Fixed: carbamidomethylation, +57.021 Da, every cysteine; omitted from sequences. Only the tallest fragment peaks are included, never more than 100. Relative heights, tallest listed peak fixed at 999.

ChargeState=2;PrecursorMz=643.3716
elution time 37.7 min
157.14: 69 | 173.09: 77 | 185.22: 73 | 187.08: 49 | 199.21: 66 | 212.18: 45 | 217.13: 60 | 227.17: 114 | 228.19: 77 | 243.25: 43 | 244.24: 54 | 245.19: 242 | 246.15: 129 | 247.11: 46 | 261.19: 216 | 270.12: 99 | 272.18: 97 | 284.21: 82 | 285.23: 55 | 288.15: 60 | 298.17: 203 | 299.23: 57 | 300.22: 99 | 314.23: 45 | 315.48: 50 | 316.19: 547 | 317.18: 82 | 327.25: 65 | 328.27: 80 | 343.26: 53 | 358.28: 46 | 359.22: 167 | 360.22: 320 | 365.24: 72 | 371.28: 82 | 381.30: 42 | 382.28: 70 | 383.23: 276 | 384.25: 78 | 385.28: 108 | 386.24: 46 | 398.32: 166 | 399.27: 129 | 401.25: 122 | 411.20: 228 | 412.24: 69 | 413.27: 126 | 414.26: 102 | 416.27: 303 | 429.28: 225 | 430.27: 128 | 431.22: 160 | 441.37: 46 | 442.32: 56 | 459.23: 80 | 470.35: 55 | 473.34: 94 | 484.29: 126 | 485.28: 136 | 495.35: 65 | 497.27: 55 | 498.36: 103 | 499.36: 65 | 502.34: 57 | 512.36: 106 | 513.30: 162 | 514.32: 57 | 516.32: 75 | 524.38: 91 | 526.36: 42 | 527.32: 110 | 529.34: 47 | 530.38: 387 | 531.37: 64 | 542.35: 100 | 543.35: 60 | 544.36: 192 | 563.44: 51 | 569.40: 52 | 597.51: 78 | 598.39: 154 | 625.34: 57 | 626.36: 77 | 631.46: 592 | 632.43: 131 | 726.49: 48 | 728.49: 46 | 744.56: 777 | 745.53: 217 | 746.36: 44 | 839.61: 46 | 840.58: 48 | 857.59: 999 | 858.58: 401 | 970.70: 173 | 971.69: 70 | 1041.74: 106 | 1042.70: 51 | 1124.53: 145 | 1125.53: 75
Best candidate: EDAILLTGLVNK
Match confidence: 99%
Monoisotopic mass: 1284.7289 Da; Mass error: -0.2 ppm; Explained intensity: 54%; Bonds covered: 9 of 11; Measured neutral mass: 1284.729 Da; Order taken from the database: E1-D2, N11-K12
Fragment assignments:
261.19: y2
360.22: y3
473.34: y4
530.38: y5
631.46: y6
744.56: y7
857.59: y8
970.70: y9
1041.74: y10
245.19: b2
316.19: b3
429.28: b4
542.35: b5
243.25: y2-H2O
244.24: y2-NH3
343.26: y3-NH3
512.36: y5-H2O
726.49: y7-H2O
839.61: y8-H2O
840.58: y8-NH3
227.17: b2-H2O
298.17: b3-H2O
411.20: b4-H2O
524.38: b5-H2O
217.13: a2
288.15: a3
401.25: a4
728.49: a7
531.37: y5 13C
632.43: y6 13C
745.53: y7 13C
858.58: y8 13C
971.69: y9 13C
1042.70: y10 13C

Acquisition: Experimental condition: organism: enrichment culture (Acetobacterium wieringae and Comamonas sp.); material: cells; medium: H2/bicarbonate minimal medium; treatment: isoprene; time: 10 days. Proteins were proteolysed with trypsin. Precursors were fragmented using HCD; instrument: Orbitrap Fusion Lumos. Fragment m/z values are accurate only to about 0.5.